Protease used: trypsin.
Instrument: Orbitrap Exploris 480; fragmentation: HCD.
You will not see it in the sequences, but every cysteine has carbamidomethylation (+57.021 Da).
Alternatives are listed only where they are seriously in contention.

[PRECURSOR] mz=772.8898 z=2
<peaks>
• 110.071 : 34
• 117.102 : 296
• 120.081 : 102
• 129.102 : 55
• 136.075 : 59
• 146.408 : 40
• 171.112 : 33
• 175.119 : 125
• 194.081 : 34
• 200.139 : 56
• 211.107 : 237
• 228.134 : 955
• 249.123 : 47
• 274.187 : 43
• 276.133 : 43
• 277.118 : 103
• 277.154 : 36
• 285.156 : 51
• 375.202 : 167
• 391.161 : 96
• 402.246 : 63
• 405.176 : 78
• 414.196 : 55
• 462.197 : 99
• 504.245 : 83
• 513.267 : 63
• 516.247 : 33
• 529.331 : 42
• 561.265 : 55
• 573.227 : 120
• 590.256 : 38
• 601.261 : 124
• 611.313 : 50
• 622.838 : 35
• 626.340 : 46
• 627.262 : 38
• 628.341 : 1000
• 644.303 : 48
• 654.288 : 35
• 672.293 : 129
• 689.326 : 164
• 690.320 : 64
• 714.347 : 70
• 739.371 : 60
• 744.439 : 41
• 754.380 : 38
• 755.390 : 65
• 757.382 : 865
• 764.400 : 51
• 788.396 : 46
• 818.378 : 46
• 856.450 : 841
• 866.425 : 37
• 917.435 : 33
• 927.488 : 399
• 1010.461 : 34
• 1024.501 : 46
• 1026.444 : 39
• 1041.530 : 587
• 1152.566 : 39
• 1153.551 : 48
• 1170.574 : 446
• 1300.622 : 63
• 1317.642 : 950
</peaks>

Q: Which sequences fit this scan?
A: VQFENAVEPEQVR (confidence 99%)

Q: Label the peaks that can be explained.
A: y5 at 628.341, b2 at 228.134, y11 at 1317.642, y6 at 757.382, y7 at 856.450, y9 at 1041.530, y10 at 1170.574, y8 at 927.488, b2-NH3 at 211.107, b3 at 375.202, b6 at 689.326, b6-NH3 at 672.293, y1 at 175.119, b5-NH3 at 601.261, internal FE at 277.118, immonium F at 120.081, internal FENA at 462.197, internal FEN at 391.161, b4 at 504.245, internal QFE at 405.176, y12-H2O(2+) at 714.347, y11-NH3 at 1300.622, y3 at 402.246, y6-H2O at 739.371, a2 at 200.139, internal ENAV at 414.196, internal NAV at 285.156, y5-NH3 at 611.313, y10-NH3 at 1153.551, internal FE-CO at 249.123, y9-NH3 at 1024.501, b7 at 788.396, y2 at 274.187, internal QF at 276.133, y10-H2O at 1152.566, internal AV at 171.112, b8 at 917.435